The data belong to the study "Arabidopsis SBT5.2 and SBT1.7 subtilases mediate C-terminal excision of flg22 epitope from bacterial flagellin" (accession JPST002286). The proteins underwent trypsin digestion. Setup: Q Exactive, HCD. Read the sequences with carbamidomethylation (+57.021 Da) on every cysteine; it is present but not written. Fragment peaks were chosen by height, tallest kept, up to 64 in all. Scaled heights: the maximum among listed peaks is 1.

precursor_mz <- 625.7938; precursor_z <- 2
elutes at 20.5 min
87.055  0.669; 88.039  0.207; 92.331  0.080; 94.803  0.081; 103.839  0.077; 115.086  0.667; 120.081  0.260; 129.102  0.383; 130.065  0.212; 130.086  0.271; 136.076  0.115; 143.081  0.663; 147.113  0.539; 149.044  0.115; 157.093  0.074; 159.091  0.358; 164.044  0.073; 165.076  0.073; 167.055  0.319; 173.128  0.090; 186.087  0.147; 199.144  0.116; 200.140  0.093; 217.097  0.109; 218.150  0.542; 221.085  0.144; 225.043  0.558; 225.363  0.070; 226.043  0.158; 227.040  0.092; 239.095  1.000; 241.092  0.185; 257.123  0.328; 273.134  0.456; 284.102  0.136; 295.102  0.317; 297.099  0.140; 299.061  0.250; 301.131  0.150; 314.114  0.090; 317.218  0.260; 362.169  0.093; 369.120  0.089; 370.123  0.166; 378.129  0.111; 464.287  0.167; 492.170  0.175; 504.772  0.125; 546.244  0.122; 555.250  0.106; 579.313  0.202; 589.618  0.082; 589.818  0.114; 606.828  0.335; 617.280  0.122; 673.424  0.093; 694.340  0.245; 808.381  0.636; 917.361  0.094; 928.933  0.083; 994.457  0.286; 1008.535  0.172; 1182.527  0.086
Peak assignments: 147.113 = y1, 218.150 = y2, 317.218 = y3, 464.287 = y4, 579.313 = y5, 694.340 = y6, 808.381 = y7, 994.457 = y8, 143.081 = b2, 257.123 = b3, 129.102 = y1-H2O, 130.086 = y1-NH3, 200.140 = y2-H2O, 546.244 = y9-NH3^2, 115.086 = a2, 617.280 = prec-NH3^2, 362.169 = int. DFV, 378.129 = int. DDF, 492.170 = int. NDDF, 87.055 = imm. N, 88.039 = imm. D, 120.081 = imm. F, 159.091 = imm. W
Candidate: AANWNDDFVAK
ID confidence: 0.99
Competing matches: none
PTMs: none
Calculated mass: 1249.5728 Da
Share of listed intensity explained: 51%
Observed mass: 1249.573 Da
Order not fixed by the main ion series: none